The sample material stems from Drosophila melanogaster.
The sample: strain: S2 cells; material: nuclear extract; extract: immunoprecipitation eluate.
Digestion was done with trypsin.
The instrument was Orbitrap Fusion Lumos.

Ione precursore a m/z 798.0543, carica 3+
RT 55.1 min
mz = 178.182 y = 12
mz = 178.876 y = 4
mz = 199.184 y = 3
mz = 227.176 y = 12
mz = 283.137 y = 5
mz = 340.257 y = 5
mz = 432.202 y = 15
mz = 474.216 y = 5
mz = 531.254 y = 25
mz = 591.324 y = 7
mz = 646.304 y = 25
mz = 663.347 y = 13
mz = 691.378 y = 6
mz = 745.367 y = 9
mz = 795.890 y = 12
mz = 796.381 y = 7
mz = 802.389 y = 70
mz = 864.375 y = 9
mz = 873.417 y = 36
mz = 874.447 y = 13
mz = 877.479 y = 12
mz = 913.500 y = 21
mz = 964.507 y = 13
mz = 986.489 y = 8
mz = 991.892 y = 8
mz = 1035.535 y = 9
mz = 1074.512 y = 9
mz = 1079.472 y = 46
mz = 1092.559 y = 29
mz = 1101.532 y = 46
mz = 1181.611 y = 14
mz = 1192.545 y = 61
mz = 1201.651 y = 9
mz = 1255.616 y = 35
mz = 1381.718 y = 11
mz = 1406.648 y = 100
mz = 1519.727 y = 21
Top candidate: DHHQAQFTNLVDIAGVDVPC[Carbamidomethyl]R
Reliability: firm, 99%
Modified residues: carbamidomethylation on C20
Molecular formula: C102H158N32O33S
Monoisotopic mass: 2391.1390 Da
Precursor mass error: +0.9 ppm
Backbone bonds with an ion: 10 of 20
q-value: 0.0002
Source protein: NADH dehydrogenase [ubiquinone] iron-sulfur protein 3, mitochondrial (ND-30, Q9VZU4)
Residues: 104-124
Species: Drosophila melanogaster
Fragment annotation:
432.20: y3+
474.22: b8-H2O++
646.30: y5+
745.37: y6+
795.89: b14++
802.39: y7+
864.38: b7+
873.42: y8+
986.49: y9+
1079.47: b9+
1101.53: y10+
1192.55: b10+
1406.65: b12+
1519.73: b13+